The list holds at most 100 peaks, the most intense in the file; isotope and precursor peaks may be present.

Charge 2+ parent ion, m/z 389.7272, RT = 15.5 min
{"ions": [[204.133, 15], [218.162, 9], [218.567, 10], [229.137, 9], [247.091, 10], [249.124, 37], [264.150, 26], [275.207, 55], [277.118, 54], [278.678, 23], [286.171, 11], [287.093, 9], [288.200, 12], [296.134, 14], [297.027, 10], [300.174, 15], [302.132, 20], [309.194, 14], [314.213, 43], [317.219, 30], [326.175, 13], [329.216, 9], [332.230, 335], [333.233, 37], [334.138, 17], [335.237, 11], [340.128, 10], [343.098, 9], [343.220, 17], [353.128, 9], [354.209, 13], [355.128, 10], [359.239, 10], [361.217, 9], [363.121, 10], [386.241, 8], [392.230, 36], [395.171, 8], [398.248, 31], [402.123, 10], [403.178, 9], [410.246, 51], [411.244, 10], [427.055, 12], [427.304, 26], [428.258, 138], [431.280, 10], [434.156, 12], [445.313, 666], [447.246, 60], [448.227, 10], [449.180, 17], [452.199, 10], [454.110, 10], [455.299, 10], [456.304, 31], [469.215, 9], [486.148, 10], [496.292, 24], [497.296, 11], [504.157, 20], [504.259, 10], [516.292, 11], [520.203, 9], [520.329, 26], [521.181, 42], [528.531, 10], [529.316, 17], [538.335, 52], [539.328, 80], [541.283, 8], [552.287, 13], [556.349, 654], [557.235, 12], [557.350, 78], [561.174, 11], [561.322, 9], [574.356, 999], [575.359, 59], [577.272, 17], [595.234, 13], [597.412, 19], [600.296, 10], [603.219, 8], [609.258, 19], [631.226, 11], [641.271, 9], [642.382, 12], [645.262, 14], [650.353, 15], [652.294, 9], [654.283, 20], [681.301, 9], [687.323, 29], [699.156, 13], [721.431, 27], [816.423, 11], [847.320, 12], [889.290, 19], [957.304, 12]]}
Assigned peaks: [(275.207, "y2"), (332.230, "y3"), (445.313, "y4"), (574.356, "y5"), (721.431, "y6"), (361.217, "y6^2"), (334.138, "b3"), (427.304, "y4-18"), (556.349, "y5-18"), (278.678, "y5-18^2"), (249.124, "internal FE-28"), (277.118, "internal FE"), (333.233, "y3 M+1"), (557.350, "y5-18 M+1"), (575.359, "y5 M+1")]
Sequences that fit: {"GFELGKK": "99%"}
PTMs: none | Chemical formula: C36H59N9O10 | Cleavages seen: 5 of 6 | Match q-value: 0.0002

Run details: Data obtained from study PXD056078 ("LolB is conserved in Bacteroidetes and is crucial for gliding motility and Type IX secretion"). Taxon: Flavobacterium johnsoniae. Enzyme: trypsin. Instrument = timsTOF Pro.